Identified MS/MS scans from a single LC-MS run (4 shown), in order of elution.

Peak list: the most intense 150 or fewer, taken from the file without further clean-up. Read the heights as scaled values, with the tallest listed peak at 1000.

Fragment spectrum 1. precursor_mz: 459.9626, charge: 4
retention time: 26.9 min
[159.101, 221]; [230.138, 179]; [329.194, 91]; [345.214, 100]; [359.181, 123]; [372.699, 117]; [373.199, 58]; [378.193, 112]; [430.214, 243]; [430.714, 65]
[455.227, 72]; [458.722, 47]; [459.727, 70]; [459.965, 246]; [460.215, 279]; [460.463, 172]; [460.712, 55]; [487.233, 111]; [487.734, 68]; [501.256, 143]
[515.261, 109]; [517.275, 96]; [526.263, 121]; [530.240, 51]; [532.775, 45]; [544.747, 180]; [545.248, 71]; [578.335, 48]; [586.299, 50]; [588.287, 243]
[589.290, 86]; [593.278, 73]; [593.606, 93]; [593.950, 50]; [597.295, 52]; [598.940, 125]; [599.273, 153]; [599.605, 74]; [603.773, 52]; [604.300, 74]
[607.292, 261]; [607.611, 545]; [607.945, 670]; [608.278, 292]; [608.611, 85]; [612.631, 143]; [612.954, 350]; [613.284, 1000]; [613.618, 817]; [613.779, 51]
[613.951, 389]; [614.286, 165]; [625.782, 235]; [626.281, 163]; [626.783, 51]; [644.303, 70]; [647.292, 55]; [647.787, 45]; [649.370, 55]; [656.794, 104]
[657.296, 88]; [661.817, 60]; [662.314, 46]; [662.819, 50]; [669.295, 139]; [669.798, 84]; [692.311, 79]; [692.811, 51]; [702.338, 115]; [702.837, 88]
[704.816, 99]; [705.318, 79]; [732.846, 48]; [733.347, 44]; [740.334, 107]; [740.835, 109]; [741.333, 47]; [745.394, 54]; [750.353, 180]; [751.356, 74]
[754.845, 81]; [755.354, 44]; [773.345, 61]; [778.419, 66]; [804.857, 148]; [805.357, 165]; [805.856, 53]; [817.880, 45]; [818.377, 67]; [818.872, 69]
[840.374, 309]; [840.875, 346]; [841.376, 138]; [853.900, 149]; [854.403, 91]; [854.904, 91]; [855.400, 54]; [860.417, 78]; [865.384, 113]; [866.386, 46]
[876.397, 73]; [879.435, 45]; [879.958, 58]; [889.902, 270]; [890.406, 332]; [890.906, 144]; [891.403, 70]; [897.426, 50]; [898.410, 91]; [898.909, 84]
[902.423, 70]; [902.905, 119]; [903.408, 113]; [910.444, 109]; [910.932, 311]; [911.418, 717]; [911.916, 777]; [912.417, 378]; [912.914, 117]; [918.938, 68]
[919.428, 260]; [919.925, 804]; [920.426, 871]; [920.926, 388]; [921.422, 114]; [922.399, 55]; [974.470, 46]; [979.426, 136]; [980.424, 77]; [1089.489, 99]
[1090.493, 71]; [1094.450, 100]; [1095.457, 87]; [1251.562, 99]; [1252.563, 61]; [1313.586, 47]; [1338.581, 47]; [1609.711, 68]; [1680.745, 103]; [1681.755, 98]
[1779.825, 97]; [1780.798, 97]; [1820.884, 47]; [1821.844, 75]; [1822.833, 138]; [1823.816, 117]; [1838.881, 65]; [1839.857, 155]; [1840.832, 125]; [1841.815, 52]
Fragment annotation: y5 = 517.275 | z1 +R = 159.101 | z2 +A = 230.138 | z3 +E = 359.181 | z4 +A = 430.214 | z5 +A = 501.256 | z6 +S = 588.287 | z7^2 +R = 372.699 | z10^2 +GGD = 487.233 | z11^2 +D = 544.747 | z13^2 +SH = 656.794 | z14^2 +A = 692.311 | z15^2 +P = 740.835 | z17^2 +GP = 817.880 | c5 = 455.227 | c6 +A = 526.263 | c8 +SH = 750.353 | c9 +D = 865.384 | c10 +G = 922.399 | c11 +G = 979.426 | c12 +D = 1094.450 | c13^2 +R = 625.782 | c14^2 +S = 669.295 | c15^2 +A = 704.816 | c16^2 +A = 740.334 | c17^2 +E = 804.857 | c18^2 +A = 840.374 | z7+H = 745.394 | z10+H = 974.470 | z11+H = 1089.489 | z13+H = 1313.586 | parent^4 = 459.965 | z7^2 iso1 = 373.199 | parent^4 iso1 = 460.215 | parent^4 iso2 = 460.463 | parent^4 iso3 = 460.712 | z10^2 iso1 = 487.734 | z11^2 iso1 = 545.248 | z6 iso1 = 589.290 | c13^2 iso1 = 626.281 | c13^2 iso2 = 626.783 | z13^2 iso1 = 657.296 | c14^2 iso1 = 669.798 | z14^2 iso1 = 692.811 | c15^2 iso1 = 705.318 | z15^2 iso1 = 741.333 | c8 iso1 = 751.356 | c17^2 iso1 = 805.357 | c17^2 iso2 = 805.856 | z17^2 iso1 = 818.377 | z17^2 iso2 = 818.872 | c18^2 iso1 = 840.875 | c18^2 iso2 = 841.376 | c9 iso1 = 866.386 | c11 iso1 = 980.424 | z11+H iso1 = 1090.493 | c12 iso1 = 1095.457
Peptide call: ADGPPASHDGGDRSAAEAR
Chance of being right: 99%

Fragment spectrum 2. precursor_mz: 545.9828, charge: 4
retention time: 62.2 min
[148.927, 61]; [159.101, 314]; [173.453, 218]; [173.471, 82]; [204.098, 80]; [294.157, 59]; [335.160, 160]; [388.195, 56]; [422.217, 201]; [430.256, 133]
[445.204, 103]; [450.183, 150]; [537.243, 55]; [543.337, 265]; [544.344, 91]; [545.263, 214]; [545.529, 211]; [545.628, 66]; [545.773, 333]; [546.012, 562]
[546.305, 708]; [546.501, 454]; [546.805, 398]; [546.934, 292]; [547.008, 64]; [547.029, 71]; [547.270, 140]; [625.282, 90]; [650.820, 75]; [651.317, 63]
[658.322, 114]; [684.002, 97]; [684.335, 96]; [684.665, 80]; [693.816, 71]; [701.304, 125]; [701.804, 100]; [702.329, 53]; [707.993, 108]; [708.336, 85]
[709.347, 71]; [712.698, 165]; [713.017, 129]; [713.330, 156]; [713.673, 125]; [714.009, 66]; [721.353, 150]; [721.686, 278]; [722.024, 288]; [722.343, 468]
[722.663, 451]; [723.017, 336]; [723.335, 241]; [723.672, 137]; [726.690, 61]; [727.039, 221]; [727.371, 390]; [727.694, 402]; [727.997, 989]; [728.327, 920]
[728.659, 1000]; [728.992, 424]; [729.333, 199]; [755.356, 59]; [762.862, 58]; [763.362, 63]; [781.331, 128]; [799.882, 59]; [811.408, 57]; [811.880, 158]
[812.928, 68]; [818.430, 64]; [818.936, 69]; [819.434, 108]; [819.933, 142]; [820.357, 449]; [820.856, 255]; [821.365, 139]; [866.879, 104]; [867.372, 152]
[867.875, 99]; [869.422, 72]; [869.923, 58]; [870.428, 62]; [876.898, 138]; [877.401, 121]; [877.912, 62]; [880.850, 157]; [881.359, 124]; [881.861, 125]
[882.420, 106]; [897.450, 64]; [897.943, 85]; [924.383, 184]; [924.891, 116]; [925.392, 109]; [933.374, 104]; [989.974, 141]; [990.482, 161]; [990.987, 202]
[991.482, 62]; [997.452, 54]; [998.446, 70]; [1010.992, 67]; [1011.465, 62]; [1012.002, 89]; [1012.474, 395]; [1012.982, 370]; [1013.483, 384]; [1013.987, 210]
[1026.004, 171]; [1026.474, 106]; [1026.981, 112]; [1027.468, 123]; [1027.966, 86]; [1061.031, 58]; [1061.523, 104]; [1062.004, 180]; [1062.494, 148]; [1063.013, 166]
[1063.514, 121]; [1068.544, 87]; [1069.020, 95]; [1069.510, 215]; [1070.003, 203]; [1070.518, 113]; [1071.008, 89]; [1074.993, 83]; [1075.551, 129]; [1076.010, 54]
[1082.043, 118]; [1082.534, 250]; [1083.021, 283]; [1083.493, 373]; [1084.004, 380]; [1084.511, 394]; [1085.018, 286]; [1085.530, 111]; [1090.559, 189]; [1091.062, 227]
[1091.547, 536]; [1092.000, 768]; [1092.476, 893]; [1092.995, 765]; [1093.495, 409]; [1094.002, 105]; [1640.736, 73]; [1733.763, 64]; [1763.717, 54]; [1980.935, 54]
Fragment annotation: z2 +YK = 294.157 | z3 +Q = 422.217 | z4 +D = 537.243 | z6 +M(+15.99)P = 781.331 | z10^2 = 625.282 | z11^2 +H = 693.816 | z14^2 +NMT = 866.879 | z15^2 +D = 924.383 | c3 +TSE = 335.160 | c4 +D = 450.183 | c8 = 933.374 | c12^2 = 701.304 | c15^2 +M(+15.99)PD = 880.850 | c12^2 iso1 = 701.804 | c15^2 iso1 = 881.359 | c15^2 iso2 = 881.861 | z15^2 iso1 = 924.891 | z15^2 iso2 = 925.392
Peptide call: TSEDNMTHMVTHM(+15.99)PDQYK
Chance of being right: 99%

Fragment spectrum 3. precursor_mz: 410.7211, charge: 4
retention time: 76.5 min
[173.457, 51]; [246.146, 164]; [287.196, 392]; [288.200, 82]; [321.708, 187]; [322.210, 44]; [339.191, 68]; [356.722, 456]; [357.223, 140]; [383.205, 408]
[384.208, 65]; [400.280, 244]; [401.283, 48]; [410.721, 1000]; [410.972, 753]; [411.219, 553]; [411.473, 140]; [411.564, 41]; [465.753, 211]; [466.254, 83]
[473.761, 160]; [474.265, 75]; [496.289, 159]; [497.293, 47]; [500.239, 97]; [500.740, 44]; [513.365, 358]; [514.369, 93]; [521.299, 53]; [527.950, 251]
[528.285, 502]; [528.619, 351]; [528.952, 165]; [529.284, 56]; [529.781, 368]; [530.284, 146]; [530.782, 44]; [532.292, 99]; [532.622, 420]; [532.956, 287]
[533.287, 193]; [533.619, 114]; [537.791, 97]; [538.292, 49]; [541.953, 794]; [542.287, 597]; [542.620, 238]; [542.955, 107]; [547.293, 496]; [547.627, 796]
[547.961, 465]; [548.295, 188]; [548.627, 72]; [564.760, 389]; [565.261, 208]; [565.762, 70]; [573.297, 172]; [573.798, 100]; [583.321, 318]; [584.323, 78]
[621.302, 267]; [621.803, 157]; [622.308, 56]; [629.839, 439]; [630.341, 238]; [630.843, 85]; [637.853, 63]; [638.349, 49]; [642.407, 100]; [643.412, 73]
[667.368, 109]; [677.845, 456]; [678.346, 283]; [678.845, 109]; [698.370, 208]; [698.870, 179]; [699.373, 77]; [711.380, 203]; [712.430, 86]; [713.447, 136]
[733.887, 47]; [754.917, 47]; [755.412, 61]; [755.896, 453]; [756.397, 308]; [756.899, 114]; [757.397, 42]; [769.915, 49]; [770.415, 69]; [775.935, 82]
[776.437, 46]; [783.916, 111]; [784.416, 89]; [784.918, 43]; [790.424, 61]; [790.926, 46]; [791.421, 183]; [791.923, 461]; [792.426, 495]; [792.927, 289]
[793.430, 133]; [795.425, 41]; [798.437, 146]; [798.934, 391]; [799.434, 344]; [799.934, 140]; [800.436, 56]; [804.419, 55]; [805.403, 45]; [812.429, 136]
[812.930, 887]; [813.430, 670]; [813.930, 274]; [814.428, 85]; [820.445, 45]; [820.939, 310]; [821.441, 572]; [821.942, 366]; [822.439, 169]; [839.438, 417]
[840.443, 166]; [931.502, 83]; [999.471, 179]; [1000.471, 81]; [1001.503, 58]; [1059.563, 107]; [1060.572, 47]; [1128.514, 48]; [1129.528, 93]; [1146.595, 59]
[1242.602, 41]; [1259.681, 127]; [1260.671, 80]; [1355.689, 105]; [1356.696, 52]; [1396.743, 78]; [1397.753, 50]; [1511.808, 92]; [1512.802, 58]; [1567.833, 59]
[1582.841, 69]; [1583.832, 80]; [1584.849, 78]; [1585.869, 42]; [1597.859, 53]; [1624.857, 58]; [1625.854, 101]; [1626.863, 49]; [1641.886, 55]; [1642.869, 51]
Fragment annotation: z2 +RK = 287.196 | z3 +L = 400.280 | z4 +L = 513.365 | z5 +E = 642.407 | z5^2 = 321.708 | z7^2 +QC(+57.02) = 465.753 | z9^2 +SQ = 573.297 | z10^2 +L = 629.839 | z11^2 +H = 698.370 | z12^2 +L = 754.917 | c2 +DL = 246.146 | c3 +H = 383.205 | c4 +L = 496.289 | c5 +S = 583.321 | c6 +Q = 711.380 | c7 +Q = 839.438 | c8 +C(+57.02) = 999.471 | c8^2 = 500.239 | c9 +E = 1128.514 | c9^2 = 564.760 | c10^2 +L = 621.302 | c11^2 +L = 677.845 | c12^2 +R = 755.896 | z4+H = 514.369 | z5+H = 643.412 | z7+H = 931.502 | z8+H = 1059.563 | z9+H = 1146.595 | z10+H = 1259.681 | z11+H = 1396.743 | parent^4 = 410.721 | parent^3 = 547.293 | z2 iso1 = 288.200 | z5^2 iso1 = 322.210 | c3 iso1 = 384.208 | z3 iso1 = 401.283 | parent^4 iso1 = 410.972 | parent^4 iso2 = 411.219 | parent^4 iso3 = 411.473 | z7^2 iso1 = 466.254 | c4 iso1 = 497.293 | c8^2 iso1 = 500.740 | parent^3 iso1 = 547.627 | parent^3 iso2 = 547.961 | parent^3 iso3 = 548.295 | c9^2 iso1 = 565.261 | c9^2 iso2 = 565.762 | z9^2 iso1 = 573.798 | c5 iso1 = 584.323 | c10^2 iso1 = 621.803 | c10^2 iso2 = 622.308 | z10^2 iso1 = 630.341 | z10^2 iso2 = 630.843 | c11^2 iso1 = 678.346 | c11^2 iso2 = 678.845 | z11^2 iso1 = 698.870 | z11^2 iso2 = 699.373 | z12^2 iso1 = 755.412 | c12^2 iso1 = 756.397 | c12^2 iso2 = 756.899 | c12^2 iso3 = 757.397 | c7 iso1 = 840.443 | c8 iso1 = 1000.471 | z8+H iso1 = 1060.572 | z11+H iso1 = 1397.753
Peptide call: DLHLSQQC(+57.02)ELLRK
Chance of being right: 99%

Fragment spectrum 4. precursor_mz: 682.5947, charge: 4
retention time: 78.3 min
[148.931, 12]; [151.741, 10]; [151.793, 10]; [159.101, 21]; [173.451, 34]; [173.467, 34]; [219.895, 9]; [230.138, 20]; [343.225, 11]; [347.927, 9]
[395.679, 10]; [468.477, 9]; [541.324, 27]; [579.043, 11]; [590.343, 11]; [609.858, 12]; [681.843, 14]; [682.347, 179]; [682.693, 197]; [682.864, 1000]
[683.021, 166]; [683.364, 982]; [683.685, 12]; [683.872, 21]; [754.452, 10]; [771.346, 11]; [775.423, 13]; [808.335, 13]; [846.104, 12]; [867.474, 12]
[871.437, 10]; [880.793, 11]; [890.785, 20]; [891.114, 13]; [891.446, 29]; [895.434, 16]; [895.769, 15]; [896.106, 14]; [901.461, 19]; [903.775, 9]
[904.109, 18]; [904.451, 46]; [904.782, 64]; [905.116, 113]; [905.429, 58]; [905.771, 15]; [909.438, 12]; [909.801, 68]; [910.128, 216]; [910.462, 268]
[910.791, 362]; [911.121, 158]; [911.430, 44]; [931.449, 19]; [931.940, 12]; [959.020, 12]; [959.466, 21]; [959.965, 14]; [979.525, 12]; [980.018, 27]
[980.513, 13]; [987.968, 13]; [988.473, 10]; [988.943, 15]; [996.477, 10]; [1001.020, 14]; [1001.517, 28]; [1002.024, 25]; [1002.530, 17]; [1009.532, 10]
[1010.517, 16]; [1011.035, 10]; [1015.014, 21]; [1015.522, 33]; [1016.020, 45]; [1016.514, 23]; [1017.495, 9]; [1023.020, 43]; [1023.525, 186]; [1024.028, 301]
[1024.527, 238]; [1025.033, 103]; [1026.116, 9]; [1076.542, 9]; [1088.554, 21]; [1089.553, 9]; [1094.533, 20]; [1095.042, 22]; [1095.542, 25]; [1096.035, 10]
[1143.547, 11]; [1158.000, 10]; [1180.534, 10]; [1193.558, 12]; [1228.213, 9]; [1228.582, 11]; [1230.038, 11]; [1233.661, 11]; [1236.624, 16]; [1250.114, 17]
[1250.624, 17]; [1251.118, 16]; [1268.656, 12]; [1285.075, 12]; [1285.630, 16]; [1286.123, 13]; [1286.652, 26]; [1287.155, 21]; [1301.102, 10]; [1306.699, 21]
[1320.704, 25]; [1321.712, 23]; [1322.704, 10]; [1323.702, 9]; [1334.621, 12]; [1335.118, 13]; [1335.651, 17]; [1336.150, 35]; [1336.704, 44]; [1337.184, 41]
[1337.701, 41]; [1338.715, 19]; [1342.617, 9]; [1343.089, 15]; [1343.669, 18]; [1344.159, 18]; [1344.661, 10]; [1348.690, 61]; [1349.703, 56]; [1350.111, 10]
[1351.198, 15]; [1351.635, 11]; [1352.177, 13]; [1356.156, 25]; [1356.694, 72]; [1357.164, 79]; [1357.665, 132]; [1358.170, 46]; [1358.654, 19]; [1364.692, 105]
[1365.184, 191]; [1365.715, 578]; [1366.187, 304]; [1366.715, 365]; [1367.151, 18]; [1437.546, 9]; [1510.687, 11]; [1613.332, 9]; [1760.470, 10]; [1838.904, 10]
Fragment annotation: z1 +R = 159.101 | z2 +A = 230.138 | z3 +L = 343.225 | z5 +TP = 541.324 | z7 +GR = 754.452 | z12^2 = 609.858 | z19^2 = 979.525 | c8 = 771.346 | c10 +QP = 996.477 | c12 +SP = 1180.534 | c15 +SGW = 1510.687 | c19^2 = 959.466 | c20^2 +G = 987.968 | c22^2 +GR = 1094.533 | c24^2 +TP = 1193.558 | c25^2 +L = 1250.114 | c26^2 +A = 1285.630 | c19^2 iso1 = 959.965 | c20^2 iso1 = 988.473 | c22^2 iso1 = 1095.042 | c22^2 iso2 = 1095.542 | c22^2 iso3 = 1096.035 | c25^2 iso1 = 1250.624 | c25^2 iso2 = 1251.118 | c26^2 iso1 = 1286.123
Peptide call: SC(+57.02)TPGPPGQPSPSGWRPPGGGRTPLAR
Chance of being right: 90%

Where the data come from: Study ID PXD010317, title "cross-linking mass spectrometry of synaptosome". The sample was sourced from Mus musculus. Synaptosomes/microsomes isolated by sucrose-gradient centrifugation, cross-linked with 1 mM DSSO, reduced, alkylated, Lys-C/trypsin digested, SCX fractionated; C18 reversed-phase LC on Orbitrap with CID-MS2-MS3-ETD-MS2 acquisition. Conditions of this sample: run type: fraction series; strain: C57BL/6; material: cerebellum; extract: synaptosome fraction; treatment: DSSO cross-linking; fraction: SCX fraction 18. Peptides were generated by digestion with trypsin. Spectra from LTQ Orbitrap Elite, fragmentation method ETD.